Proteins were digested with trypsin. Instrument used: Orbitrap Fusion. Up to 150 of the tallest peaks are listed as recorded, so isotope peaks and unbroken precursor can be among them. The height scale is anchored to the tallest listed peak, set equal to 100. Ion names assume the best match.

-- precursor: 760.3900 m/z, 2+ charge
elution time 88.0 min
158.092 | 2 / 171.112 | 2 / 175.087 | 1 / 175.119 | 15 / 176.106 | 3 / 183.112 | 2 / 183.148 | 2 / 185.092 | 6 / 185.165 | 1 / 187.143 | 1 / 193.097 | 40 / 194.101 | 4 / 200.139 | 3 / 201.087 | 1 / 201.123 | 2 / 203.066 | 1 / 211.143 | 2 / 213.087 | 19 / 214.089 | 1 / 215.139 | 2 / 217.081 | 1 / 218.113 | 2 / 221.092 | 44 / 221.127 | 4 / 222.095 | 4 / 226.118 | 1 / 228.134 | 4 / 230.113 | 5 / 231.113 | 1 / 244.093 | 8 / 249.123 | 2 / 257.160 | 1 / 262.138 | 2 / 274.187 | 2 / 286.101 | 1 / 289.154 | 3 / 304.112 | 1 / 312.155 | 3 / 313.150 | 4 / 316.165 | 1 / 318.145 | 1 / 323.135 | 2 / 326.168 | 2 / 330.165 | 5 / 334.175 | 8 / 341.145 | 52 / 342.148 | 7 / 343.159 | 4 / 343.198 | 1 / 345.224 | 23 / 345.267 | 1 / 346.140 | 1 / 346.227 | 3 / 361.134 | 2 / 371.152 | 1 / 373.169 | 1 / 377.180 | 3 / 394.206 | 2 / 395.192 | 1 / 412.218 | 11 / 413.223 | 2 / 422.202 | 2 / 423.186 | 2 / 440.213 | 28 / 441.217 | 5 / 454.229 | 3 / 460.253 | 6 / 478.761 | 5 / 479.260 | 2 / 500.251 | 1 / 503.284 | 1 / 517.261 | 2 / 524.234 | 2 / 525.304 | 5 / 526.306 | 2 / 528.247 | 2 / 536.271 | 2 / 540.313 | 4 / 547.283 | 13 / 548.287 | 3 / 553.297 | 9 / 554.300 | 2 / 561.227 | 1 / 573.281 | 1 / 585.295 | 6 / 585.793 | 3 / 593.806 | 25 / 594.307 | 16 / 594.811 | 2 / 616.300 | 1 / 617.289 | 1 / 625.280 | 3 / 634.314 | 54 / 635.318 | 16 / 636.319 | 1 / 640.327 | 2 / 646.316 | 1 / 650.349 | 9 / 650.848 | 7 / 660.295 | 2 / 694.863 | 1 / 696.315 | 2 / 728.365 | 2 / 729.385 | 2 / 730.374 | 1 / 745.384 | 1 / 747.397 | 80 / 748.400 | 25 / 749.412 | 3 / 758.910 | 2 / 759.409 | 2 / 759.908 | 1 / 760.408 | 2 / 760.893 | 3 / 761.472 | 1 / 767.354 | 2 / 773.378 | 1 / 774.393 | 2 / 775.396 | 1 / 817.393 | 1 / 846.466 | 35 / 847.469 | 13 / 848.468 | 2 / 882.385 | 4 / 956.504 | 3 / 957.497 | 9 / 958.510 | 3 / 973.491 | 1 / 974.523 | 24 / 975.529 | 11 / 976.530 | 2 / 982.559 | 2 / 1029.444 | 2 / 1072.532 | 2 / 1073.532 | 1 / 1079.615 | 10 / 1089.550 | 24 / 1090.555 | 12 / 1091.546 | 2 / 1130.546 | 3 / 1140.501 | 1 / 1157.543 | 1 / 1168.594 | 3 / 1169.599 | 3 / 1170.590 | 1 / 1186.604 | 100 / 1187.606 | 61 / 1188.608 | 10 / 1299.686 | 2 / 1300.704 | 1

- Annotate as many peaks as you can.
  175.12 is y1+ +R; 274.19 is y2+ +V; 345.22 is y3+ +A; 460.25 is y4+ +D; 547.28 is y5+ +S; 634.31 is y6+ +S; 747.40 is y7+ +I; 846.47 is y8+ +V; 974.52 is y9+ +Q; 1089.55 is y10+ +D; 1186.60 is y11+ +P; 593.81 is y11++; 1299.69 is y12+ +L; 650.35 is y12++; 221.09 is b2+ +GY; 334.18 is b3+ +L; 773.38 is b7+; 973.49 is b9+ +IS; 158.09 is y1-NH3+; 257.16 is y2-NH3+; 616.30 is y6-H2O+; 617.29 is y6-NH3+; 729.39 is y7-H2O+; 730.37 is y7-NH3+; 957.50 is y9-NH3+; 478.76 is y9-H2O++; 1072.53 is y10-NH3+; 536.27 is y10-H2O++; 1168.59 is y11-H2O+; 585.30 is y11-NH3++; 316.17 is b3-H2O+; 528.25 is b5-H2O+; 1157.54 is b11-H2O+; 193.10 is a2+; 745.38 is a7+; 171.11 is int(AV); 183.11 is int(IS-H2O); 183.15 is int(LP-CO); 185.09 is int(PD-CO); 200.14 is int(QV-CO); 201.12 is int(IS); 203.07 is int(SD); 211.14 is int(LP); 213.09 is int(PD); 228.13 is int(QV); 244.09 is int(DQ); 326.17 is int(LPD); 341.15 is int(PDQ); 343.16 is int(DQV); 361.13 is int(SSDA); 373.17 is int(SDAV); 440.21 is int(PDQV); 454.23 is int(LPDQ); 553.30 is int(PDQVI); 640.33 is int(PDQVIS); 194.10 is a2+ 13C; 214.09 is int(PD) 13C; 222.10 is b2+ 13C; 342.15 is int(PDQ) 13C; 346.23 is y3+ 13C; 441.22 is int(PDQV) 13C; 479.26 is y9-H2O++ 13C; 548.29 is y5+ 13C; 554.30 is int(PDQVI) 13C; 585.79 is y11-NH3++ 13C; 594.31 is y11++ 13C; 594.81 is y11++ 13C2; 635.32 is y6+ 13C; 636.32 is y6+ 13C2; 650.85 is y12++ 13C; 748.40 is y7+ 13C; 847.47 is y8+ 13C; 848.47 is y8+ 13C2; 975.53 is y9+ 13C; 976.53 is y9+ 13C2; 1073.53 is y10-NH3+ 13C; 1090.56 is y10+ 13C; 1169.60 is y11-H2O+ 13C; 1187.61 is y11+ 13C; 1188.61 is y11+ 13C2

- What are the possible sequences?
  GYLPDQVISSDAVR
Certainty: very high

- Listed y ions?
  y1, y2, y3, y4, y5, y6, y7, y8, y9, y10, y11 and y12.